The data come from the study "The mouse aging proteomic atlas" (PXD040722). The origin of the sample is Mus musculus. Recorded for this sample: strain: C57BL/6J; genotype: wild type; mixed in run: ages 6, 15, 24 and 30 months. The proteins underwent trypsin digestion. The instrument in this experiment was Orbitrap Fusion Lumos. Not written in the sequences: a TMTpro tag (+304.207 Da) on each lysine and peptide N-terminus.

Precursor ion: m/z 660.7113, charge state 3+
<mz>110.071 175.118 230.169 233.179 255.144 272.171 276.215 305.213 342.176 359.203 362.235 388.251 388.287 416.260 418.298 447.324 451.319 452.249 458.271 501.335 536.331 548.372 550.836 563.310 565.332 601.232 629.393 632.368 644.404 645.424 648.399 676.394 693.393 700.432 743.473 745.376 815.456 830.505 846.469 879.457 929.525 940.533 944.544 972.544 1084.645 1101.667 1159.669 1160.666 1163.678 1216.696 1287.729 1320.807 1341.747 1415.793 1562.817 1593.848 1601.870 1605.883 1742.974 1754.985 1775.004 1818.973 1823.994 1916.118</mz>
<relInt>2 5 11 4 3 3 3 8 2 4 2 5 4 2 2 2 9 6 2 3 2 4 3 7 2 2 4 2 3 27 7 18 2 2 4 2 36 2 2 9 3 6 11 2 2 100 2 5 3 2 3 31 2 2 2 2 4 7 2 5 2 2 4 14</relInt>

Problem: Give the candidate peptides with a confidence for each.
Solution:
- M[Oxidation]LQADPNKVSPR (confidence 99%)

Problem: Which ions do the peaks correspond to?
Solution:
| m/z | ion |
|---|---|
| 175.12 | y1 |
| 272.17 | y2 |
| 359.20 | y3 |
| 458.27 | y4 |
| 1101.67 | y7 |
| 1216.70 | y8 |
| 1287.73 | y9 |
| 1415.79 | y10 |
| 452.25 | b1 |
| 565.33 | b2 |
| 693.39 | b3 |
| 879.46 | b5 |
| 255.14 | y2-NH3 |
| 342.18 | y3-NH3 |
| 1084.65 | y7-NH3 |
| 501.34 | b2-CH4SO |
| 629.39 | b3-CH4SO |
| 700.43 | b4-CH4SO |
| 815.46 | b5-CH4SO |
| 846.47 | b10-NH3++ |
| 644.40 | int PNK |
| 743.47 | int PNKV |
| 830.51 | int PNKVS |
| 305.21 | tag ion |

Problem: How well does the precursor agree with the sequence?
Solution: Expected m/z 660.7113; deviation +0.1 ppm.

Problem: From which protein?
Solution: RNA-splicing ligase RtcB homolog (Rtcb, Q99LF4), residues 199 to 210.